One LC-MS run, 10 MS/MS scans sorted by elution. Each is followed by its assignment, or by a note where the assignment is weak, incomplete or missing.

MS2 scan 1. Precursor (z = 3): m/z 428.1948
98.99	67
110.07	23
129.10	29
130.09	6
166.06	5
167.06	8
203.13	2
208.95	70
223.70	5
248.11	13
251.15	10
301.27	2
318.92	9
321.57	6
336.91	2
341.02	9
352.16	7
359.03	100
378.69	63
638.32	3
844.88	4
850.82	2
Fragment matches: no assignments
Putative peptide: no confident match

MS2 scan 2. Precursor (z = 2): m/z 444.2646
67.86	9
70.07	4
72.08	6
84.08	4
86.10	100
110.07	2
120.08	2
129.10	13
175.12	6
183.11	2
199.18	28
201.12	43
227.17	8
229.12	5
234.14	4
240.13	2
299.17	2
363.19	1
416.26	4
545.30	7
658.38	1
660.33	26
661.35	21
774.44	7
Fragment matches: 234.14 = y2 +KS, 363.19 = y3 +E, 661.35 = y6 +ANL, 774.44 = y7 +L, 227.17 = b2 +IL, 199.18 = a2, 299.17 = internal LAN, 84.08 = immonium K-NH3, 86.10 = immonium L/I
Putative peptide: ILANLEKS 0.65

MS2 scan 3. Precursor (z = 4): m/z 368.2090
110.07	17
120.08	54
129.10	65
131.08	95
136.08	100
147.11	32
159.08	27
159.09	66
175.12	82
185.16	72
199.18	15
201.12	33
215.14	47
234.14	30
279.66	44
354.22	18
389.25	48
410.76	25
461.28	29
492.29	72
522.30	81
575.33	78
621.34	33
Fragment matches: no assignments
Putative peptide: no peptide assigned

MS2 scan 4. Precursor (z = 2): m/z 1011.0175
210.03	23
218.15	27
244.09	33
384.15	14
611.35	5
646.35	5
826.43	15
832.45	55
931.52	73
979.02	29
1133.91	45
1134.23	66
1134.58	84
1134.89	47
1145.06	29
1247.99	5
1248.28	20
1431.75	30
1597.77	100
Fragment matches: no assignments
Putative peptide: unknown

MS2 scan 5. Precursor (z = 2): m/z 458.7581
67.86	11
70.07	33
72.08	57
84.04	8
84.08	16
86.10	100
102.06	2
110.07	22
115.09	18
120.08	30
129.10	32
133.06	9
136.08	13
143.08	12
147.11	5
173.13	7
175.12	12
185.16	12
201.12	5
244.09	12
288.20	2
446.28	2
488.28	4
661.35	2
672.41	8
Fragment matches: 175.12 = y1 +R, 288.20 = y2 +I, 488.28 = y4 +EA, 201.12 = b2 +IS, 173.13 = a2, 84.04 = immonium E-H2O, 86.10 = immonium L/I, 102.06 = immonium E
Putative peptide: ISIDEAIR 0.70

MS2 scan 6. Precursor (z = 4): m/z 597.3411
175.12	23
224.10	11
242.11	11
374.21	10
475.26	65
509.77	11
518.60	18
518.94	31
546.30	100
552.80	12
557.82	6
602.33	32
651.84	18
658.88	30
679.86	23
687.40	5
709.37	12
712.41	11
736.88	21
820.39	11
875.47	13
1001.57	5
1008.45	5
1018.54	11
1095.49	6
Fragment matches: 175.12 = y1 +R, 374.21 = y3 +AQ, 475.26 = y4 +T, 546.30 = y5 +A, 552.80 = b11++, 602.33 = b12++ +V, 658.88 = b13++ +I, 224.10 = internal PGS-H2O, 242.11 = internal PGS
Putative peptide: AGLNMHKAPAIVILGPGSLATAQR 0.90
PTMs: none
Matched intensity: 59%
Bonds covered: 7 of 23
Residues the ladder does not order: A1-I11, L14-L19, A22-Q23

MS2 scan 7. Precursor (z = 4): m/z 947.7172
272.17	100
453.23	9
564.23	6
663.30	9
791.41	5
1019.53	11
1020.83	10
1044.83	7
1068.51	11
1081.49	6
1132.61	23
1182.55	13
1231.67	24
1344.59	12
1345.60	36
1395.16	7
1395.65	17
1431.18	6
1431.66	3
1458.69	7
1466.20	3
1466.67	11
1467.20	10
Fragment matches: no assignments
Putative peptide: not identified

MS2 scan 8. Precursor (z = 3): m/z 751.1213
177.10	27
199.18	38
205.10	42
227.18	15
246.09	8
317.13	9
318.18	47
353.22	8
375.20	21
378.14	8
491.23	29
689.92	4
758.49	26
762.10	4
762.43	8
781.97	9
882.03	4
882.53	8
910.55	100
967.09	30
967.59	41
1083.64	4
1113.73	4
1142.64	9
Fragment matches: 758.49 = y6, 1113.73 = y9 +LNK, 689.92 = y11++ +HQ, 781.97 = y13++ +IA, 882.03 = y15++ +SI, 910.55 = y16++ +G, 967.09 = y17++ +I, 205.10 = b2 +GF, 318.18 = b3 +L, 177.10 = a2, 199.18 = internal LI-CO, 227.18 = internal LI, 882.53 = y15++ M+1, 967.59 = y17++ M+1
Putative peptide: GFLIGSIIAHQLNKPLILFR at M+1 0.90
PTMs: none
Matched intensity: 78%
Bonds covered: 8 of 19
Residues the ladder does not order: G1-F2, S6-I7, I8-A9, H10-Q11, L12-K14, P15-R20

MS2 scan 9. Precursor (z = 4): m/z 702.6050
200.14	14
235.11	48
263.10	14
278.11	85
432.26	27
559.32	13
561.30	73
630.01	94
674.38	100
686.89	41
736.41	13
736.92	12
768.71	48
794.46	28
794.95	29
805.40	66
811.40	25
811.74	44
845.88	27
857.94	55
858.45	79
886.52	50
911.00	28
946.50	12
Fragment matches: no assignments
Putative peptide: unidentified

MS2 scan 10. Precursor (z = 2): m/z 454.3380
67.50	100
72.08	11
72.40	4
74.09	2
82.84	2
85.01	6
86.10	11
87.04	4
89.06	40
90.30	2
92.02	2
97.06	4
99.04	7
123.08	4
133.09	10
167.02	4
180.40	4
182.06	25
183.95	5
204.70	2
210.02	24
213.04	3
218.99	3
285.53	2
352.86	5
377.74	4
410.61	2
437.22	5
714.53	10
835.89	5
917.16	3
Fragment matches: no assignments
Putative peptide: unknown

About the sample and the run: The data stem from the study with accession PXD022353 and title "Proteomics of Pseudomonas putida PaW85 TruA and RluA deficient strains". The origin of the sample is Pseudomonas putida KT2440. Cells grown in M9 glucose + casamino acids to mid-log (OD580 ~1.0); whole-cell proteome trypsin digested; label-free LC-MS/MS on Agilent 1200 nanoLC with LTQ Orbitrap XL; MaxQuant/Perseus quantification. Recorded for this sample: strain: PaW85 (KT2440 isogenic); material: whole cells; genotype: truA deletion; medium: M9 glucose + casamino acids; time: mid-log phase. Digestion: trypsin. Spectra were acquired on LTQ Orbitrap XL.